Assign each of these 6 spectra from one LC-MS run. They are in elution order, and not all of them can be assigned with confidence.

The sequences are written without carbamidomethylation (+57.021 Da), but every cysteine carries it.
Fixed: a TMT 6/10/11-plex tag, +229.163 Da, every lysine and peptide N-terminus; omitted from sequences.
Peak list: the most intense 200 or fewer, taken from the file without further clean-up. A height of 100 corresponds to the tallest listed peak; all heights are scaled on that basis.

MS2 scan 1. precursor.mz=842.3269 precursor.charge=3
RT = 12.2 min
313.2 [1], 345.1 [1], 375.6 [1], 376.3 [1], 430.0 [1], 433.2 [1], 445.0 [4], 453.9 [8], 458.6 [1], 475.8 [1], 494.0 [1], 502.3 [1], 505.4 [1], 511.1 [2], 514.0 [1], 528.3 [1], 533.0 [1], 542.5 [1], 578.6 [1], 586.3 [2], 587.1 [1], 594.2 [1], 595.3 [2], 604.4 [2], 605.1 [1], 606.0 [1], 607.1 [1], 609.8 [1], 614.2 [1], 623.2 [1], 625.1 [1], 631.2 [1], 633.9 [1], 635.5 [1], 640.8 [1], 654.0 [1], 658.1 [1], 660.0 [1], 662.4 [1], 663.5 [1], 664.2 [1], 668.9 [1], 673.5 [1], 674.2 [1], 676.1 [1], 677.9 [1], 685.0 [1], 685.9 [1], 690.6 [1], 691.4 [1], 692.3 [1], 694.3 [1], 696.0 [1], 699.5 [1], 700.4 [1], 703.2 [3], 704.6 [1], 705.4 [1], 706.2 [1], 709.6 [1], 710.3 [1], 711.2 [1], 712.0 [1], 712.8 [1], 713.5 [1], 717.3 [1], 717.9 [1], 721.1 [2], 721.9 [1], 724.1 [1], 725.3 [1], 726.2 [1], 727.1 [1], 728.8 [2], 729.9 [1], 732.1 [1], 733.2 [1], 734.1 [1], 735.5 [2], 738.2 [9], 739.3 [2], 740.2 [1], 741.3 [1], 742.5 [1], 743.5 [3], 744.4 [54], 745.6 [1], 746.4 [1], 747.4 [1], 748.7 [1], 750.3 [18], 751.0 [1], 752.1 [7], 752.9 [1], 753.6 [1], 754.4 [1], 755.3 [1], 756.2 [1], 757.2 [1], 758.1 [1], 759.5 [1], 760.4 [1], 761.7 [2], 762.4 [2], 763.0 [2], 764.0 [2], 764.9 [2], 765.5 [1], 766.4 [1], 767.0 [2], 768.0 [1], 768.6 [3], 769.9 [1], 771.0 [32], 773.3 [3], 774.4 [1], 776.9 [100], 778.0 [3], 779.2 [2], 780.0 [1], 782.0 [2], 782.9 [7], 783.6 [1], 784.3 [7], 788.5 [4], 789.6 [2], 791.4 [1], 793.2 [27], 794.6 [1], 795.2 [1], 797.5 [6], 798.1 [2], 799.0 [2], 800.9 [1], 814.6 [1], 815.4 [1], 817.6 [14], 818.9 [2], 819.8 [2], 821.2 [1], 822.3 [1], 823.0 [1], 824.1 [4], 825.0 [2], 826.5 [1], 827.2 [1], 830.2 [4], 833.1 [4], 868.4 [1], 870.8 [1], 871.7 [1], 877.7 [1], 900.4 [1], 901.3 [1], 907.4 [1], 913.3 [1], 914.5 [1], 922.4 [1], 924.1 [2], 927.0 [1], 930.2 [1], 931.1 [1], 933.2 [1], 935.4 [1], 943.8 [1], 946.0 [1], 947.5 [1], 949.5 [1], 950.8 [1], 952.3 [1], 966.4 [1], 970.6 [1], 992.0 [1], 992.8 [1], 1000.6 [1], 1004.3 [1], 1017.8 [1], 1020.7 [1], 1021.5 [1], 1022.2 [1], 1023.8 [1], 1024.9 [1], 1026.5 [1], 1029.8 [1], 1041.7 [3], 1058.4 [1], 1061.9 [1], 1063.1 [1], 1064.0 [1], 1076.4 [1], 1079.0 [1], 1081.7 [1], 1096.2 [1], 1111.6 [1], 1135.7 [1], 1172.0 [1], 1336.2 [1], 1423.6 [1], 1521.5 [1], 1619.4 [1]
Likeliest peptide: DNS[Phospho]NS[Phospho]DS[Phospho]EGEDRRPAGPPR
Estimated probability: 85%
Runners-up: another sequence or form, probability 15%
Share of listed intensity explained: 6%; Order taken from the database: D1-E8, G9-D11, R13-R19
Annotated peaks: 453.9: y(8)^2, 604.4: y(11)^2, 750.3: y(7)

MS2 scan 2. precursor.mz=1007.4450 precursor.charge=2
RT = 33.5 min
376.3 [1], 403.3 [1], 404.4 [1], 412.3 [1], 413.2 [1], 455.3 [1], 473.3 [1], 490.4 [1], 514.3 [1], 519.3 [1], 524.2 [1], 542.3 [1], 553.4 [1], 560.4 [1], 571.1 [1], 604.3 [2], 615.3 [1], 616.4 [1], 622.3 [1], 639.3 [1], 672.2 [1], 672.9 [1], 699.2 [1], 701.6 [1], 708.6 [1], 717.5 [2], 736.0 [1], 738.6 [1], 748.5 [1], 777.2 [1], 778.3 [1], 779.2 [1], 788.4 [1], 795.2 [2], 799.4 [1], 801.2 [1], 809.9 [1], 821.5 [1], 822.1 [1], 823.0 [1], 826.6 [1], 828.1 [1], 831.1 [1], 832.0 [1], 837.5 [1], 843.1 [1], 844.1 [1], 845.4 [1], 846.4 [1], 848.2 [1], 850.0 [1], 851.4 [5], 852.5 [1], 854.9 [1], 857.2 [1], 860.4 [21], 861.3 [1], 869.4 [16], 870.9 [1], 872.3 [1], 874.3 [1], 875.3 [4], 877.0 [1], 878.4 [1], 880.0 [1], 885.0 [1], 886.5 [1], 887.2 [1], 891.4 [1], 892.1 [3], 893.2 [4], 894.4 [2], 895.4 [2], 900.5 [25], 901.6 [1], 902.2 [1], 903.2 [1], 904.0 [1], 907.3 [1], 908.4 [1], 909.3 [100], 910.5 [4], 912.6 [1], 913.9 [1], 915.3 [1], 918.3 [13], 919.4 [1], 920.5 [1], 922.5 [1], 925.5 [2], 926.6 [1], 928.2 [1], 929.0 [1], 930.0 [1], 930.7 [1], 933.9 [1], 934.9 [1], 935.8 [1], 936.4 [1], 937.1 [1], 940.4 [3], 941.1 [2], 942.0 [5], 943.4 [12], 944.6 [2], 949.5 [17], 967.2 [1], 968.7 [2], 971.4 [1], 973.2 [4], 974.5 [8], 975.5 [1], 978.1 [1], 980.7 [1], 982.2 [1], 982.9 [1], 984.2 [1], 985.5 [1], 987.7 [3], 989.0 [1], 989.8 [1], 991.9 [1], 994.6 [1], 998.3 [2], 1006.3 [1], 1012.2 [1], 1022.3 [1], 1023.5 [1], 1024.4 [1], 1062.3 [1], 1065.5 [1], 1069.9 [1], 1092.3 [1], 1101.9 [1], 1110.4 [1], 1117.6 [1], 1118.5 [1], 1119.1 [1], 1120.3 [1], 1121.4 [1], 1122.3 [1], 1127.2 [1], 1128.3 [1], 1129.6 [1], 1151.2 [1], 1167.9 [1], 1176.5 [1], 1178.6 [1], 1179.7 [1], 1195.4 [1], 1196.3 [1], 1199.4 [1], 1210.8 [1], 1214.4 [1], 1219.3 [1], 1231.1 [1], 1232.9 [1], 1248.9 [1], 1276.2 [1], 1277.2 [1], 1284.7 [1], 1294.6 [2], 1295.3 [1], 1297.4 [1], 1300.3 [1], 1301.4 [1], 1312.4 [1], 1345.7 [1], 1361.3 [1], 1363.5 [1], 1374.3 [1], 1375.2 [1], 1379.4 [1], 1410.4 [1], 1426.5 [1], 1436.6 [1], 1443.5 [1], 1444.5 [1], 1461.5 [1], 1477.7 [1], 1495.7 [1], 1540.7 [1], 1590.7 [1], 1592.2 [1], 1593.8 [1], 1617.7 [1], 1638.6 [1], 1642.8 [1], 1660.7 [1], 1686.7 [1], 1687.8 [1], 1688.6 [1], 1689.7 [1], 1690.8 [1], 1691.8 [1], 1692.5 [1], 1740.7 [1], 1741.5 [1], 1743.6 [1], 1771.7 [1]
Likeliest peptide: S[Phospho]RS[Phospho]PSS[Phospho]PELNNK
Estimated probability: 75%
Runners-up: SRS[Phospho]PS[Phospho]S[Phospho]PELNNK, probability 5%; another sequence or form, probability 20%
The fragments leave the site open.
Annotated peaks (top candidate): 717.5: y(4), 925.5: y(6)-18, 926.6: y(6)-18+i, 943.4: y(6), 944.6: y(6)+i, 973.2: b(6)-98

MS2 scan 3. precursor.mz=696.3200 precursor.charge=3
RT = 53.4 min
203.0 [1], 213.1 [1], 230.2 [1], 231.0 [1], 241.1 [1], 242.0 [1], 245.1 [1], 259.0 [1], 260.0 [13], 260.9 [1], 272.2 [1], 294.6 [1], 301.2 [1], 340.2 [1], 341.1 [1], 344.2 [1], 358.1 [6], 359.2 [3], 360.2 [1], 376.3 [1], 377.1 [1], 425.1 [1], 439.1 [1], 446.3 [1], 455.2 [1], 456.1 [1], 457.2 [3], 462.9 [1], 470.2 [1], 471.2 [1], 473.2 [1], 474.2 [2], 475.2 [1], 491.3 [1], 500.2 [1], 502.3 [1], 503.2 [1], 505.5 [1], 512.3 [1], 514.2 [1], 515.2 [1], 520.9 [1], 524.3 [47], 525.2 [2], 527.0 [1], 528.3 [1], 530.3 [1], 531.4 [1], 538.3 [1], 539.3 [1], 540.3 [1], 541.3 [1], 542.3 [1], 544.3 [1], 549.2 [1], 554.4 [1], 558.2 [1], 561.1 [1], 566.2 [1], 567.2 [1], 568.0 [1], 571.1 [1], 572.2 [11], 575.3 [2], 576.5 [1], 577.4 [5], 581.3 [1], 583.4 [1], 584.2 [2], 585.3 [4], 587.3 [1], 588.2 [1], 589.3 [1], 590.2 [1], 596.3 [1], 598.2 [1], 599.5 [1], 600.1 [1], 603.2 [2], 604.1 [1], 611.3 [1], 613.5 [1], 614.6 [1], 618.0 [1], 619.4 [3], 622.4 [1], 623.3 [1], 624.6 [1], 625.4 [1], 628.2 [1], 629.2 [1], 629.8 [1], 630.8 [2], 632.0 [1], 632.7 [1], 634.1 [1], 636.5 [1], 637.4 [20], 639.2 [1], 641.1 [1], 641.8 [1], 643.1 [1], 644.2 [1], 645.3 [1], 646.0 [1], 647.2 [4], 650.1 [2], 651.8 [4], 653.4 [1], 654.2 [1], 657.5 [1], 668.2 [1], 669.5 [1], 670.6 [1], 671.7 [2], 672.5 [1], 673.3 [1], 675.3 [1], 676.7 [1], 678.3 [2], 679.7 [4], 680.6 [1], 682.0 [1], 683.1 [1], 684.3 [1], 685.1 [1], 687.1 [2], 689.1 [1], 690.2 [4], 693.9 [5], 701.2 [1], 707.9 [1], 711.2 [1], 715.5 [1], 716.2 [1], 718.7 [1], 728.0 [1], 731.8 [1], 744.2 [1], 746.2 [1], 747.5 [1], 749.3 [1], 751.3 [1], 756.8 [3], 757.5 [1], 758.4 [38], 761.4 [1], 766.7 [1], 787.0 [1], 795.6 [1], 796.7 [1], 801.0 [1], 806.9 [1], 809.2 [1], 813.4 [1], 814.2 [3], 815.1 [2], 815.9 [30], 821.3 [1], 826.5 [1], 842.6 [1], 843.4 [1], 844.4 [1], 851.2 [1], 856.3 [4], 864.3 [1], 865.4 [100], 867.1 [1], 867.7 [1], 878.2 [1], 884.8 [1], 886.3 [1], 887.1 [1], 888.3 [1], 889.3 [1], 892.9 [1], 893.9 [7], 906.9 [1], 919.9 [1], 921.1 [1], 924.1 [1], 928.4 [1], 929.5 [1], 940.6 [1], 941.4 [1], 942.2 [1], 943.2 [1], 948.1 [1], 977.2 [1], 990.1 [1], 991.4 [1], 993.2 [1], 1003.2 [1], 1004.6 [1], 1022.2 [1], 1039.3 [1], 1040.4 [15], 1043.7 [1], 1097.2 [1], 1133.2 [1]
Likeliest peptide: ESEDKPEIEDVGS[Phospho]D
Estimated probability: 99%
Runners-up: n/a
Share of listed intensity explained: 48%; Order taken from the database: E1-E3, D4-K5, P6-E7, S13-D14
Annotated peaks: 260.0: y(3)-98, 358.1: y(3), 457.2: y(4), 474.2: y(5)-98, 475.2: y(5)-98+i, 524.3: b(5)^2, 572.2: y(5), 575.3: b(3), 637.4: b(7)^2, 693.9: b(8)^2, 756.8: y(11)^2, 758.4: b(9)^2, 814.2: y(7), 815.9: b(10)^2 or y(13)-98^2, 893.9: b(12)^2, 1040.4: y(9)

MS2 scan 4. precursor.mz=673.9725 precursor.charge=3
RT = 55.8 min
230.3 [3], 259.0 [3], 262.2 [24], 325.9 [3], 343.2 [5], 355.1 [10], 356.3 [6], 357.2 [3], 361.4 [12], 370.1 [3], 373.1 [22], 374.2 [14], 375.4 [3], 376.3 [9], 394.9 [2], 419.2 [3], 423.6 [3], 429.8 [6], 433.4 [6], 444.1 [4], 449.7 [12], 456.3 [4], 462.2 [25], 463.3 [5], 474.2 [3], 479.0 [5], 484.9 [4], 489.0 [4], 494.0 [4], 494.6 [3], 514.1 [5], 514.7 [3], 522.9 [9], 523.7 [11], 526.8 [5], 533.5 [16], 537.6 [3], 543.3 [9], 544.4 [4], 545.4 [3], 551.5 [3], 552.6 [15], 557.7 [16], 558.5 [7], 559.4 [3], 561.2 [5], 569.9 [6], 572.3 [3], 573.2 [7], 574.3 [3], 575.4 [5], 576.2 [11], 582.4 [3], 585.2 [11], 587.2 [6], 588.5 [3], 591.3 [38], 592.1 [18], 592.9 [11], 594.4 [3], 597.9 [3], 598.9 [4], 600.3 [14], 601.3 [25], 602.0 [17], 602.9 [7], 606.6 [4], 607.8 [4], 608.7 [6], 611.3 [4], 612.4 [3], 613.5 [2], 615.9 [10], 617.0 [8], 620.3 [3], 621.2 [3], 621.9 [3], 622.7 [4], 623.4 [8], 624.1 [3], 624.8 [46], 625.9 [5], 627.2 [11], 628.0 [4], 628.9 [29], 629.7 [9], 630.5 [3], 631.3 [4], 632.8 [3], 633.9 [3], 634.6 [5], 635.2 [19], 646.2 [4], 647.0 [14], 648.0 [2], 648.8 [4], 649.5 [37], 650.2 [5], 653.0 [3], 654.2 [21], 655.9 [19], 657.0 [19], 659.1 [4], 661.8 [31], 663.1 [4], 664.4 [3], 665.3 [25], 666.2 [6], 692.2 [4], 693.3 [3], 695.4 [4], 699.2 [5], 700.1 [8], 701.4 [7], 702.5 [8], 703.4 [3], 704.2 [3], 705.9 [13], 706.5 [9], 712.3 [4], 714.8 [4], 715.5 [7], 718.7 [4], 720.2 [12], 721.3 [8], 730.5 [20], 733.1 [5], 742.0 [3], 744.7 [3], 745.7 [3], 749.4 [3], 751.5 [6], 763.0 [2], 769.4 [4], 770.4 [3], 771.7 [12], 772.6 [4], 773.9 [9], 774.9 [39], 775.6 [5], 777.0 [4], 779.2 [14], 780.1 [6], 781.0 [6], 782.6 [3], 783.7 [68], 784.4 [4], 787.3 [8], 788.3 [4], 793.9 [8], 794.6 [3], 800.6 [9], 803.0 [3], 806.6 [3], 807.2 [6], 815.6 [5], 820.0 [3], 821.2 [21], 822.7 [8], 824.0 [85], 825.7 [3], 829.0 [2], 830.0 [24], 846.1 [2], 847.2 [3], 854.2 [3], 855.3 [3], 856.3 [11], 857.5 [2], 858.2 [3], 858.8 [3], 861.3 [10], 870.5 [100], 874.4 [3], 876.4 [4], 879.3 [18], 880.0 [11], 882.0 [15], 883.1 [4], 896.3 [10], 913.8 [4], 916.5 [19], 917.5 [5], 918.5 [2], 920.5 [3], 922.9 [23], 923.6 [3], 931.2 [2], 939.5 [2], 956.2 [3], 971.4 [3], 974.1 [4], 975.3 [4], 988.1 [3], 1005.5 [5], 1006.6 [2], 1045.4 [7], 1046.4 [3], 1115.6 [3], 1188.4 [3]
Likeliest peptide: LLEDSEES[Phospho]SEETVSR isolated at M+1
Estimated probability: 85%
Runners-up: LLEDSEESS[Phospho]EETVSR isolated at M+1, probability 10%
The fragments leave the site open.
Share of listed intensity explained: 22%; Order taken from the database: L1-L2, D4-S5, E7-S9
Annotated peaks (top candidate): 262.2: y(2), 361.4: y(3), 456.3: b(2), 462.2: y(4), 463.3: y(4)+i, 552.6: y(9)^2, 585.2: b(3), 591.3: y(5), 592.1: y(5)+i, 601.3: b(9)-98^2, 720.2: y(6), 730.5: b(11)-98^2, 787.3: b(5), 788.3: b(5)+i, 830.0: b(12)^2 or y(14)-18^2, 870.5: b(13)-18^2, 916.5: b(6), 917.5: b(6)+i, 922.9: b(14)^2

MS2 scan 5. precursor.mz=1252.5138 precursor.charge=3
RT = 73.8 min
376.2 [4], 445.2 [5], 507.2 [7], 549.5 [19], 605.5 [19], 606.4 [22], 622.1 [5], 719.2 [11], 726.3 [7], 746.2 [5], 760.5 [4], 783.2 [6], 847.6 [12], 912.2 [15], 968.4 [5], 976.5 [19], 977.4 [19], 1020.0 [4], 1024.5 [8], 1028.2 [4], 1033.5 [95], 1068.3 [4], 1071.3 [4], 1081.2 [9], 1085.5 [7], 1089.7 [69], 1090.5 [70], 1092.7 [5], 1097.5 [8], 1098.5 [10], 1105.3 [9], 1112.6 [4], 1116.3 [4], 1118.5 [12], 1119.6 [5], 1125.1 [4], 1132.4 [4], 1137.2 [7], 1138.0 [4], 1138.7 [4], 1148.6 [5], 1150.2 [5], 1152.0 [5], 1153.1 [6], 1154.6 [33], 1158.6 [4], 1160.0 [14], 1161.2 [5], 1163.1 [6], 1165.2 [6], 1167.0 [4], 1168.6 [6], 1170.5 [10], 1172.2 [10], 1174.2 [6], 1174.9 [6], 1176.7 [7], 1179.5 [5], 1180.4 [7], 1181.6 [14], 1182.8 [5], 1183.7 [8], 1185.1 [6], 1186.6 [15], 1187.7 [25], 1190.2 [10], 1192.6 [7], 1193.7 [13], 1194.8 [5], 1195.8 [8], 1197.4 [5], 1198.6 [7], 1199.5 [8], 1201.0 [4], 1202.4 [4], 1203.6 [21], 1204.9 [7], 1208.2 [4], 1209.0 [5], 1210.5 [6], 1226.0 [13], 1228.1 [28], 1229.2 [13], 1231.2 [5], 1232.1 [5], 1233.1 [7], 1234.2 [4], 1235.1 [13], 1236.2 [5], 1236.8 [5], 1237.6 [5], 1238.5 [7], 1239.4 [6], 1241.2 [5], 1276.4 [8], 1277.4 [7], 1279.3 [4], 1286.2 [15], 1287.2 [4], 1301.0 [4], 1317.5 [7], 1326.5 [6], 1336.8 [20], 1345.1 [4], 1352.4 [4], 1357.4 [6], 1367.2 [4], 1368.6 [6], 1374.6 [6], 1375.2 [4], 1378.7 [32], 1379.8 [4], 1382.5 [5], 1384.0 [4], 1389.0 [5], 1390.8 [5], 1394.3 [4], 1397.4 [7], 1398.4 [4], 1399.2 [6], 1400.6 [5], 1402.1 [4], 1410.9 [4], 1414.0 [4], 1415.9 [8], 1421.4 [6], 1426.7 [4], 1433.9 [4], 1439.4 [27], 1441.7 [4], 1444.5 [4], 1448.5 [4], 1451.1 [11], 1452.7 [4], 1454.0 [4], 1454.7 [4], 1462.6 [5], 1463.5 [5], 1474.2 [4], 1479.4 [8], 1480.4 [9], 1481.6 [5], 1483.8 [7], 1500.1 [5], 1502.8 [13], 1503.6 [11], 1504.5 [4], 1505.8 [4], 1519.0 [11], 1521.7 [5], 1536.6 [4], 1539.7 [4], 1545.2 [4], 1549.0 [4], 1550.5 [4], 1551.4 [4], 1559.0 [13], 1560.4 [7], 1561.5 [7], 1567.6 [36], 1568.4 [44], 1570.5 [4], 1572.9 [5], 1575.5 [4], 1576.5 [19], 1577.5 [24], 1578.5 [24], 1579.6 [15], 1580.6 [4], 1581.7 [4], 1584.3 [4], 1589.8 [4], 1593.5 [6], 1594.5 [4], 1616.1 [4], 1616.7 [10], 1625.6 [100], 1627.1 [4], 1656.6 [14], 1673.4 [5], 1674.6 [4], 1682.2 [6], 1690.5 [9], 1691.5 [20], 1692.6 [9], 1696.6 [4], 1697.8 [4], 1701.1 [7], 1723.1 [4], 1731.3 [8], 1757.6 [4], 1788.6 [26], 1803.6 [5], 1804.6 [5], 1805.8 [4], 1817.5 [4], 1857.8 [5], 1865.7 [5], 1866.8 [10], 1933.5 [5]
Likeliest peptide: GSAPHSESDLPEQEEEILGS[Phospho]DDDEQEDPNDY
Estimated probability: 90%
Runners-up: n/a
Share of listed intensity explained: 15%; Order taken from the database: G1-A3, P4-D9, L10-E12, Q13-E14, S20-Q25, D27-Y31
Annotated peaks: 445.2: b(3), 549.5: b(9)^2, 719.2: b(12)^2, 847.6: b(14)^2, 912.2: b(15)^2, 976.5: b(16)^2, 1089.7: b(18)^2, 1097.5: b(9), 1118.5: b(19)^2, 1480.4: y(13)-98, 1481.6: y(13)-98+i, 1502.8: b(25)^2, 1567.6: b(26)^2, 1593.5: y(14)-98, 1594.5: y(14)-98+i, 1656.6: y(28)^2, 1691.5: y(14), 1692.6: y(14)+i

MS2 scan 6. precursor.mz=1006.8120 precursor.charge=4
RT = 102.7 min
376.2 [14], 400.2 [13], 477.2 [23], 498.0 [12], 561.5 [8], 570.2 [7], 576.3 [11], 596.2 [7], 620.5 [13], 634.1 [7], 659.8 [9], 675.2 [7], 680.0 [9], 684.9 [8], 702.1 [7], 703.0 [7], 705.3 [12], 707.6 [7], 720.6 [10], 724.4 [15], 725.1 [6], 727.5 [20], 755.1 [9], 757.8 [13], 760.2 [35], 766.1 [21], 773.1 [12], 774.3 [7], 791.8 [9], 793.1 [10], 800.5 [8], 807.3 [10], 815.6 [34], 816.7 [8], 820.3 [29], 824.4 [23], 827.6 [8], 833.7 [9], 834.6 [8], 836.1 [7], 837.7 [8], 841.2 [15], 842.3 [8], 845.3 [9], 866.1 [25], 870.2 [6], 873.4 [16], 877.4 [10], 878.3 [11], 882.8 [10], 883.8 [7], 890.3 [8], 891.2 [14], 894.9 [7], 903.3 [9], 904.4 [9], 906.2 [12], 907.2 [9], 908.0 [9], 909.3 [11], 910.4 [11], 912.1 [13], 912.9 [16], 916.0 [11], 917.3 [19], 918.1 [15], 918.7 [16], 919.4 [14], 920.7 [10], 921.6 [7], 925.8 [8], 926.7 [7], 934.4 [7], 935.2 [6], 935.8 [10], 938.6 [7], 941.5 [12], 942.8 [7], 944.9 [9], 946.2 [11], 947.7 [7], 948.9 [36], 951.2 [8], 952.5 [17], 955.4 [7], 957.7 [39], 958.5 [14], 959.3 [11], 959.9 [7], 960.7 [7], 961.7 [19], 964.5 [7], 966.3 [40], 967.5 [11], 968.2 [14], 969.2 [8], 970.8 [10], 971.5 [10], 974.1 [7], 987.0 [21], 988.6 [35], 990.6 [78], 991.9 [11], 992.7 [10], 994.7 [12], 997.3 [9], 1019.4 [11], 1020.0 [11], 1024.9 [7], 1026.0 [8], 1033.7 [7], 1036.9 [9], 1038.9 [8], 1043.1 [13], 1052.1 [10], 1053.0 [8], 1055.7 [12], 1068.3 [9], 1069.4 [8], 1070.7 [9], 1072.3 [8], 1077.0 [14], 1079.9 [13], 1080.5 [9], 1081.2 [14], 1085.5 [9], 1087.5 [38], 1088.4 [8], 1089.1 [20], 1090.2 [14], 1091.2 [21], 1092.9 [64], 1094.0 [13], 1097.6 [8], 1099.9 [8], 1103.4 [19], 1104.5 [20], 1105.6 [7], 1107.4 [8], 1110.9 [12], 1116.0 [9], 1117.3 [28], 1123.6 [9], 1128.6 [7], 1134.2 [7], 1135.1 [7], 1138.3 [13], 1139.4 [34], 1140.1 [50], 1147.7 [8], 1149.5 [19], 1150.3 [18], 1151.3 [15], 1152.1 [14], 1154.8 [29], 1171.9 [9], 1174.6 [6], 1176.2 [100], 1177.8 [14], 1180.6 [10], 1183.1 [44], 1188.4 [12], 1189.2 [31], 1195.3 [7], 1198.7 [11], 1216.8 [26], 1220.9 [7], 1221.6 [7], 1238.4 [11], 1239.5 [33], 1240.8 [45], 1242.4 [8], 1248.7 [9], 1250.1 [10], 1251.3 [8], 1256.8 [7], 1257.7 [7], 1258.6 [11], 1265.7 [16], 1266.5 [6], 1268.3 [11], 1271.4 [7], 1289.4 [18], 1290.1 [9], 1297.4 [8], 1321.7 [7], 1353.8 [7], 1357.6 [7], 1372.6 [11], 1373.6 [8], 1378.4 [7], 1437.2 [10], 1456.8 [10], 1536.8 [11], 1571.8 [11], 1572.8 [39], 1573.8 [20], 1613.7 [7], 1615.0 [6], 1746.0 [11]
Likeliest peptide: TS[Phospho]PKPAVVETVTTAKPQQIQALM[Oxidation]DEVTK isolated at M+1
Estimated probability: 85%
Runners-up: T[Phospho]SPKPAVVETVTTAKPQQIQALM[Oxidation]DEVTK isolated at M+1, probability 10%
The fragments leave the site open.
Share of listed intensity explained: 19%; Order taken from the database: T1-S2, P3-K4, P5-T10, P16-A21, L22-M23
Annotated peaks (top candidate): 376.2: y(1), 400.2: b(2)-98, 477.2: y(2), 576.3: y(3), 705.3: y(4), 760.2: b(15)^3 or b(16)-98^3, 820.3: y(5), 912.1: b(14)-98^2, 952.5: b(4), 1052.1: y(14)^2, 1080.5: y(7), 1087.5: y(15)^2, 1138.3: y(16)^2, 1139.4: b(16)-98^2, 1140.1: b(15)^2, 1176.2: y(26)^3, 1183.1: b(26)^3, 1189.2: y(17)^2, 1220.9: b(8)-98, 1238.4: y(18)^2, 1746.0: y(13)

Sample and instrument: Sample source (organism): Homo sapiens. The study examines how short (3 h) amino acid withdrawal remodels the phosphoproteome of cytosolic and nuclear fractions of HEK293T cells. Fractionated samples from fed and starved cells were combined by TMT labelling, enriched for phosphopeptides and split into high-pH fractions. Recorded for this sample: strain: HEK293T; material: cells; extract: phosphopeptide enrichment (Fe-NTA); fraction: 1. Enzyme used for proteolysis: trypsin. Fragmentation: CID; instrument: Orbitrap Fusion Lumos. Low-resolution MS/MS; allow 0.5 m/z on fragment masses.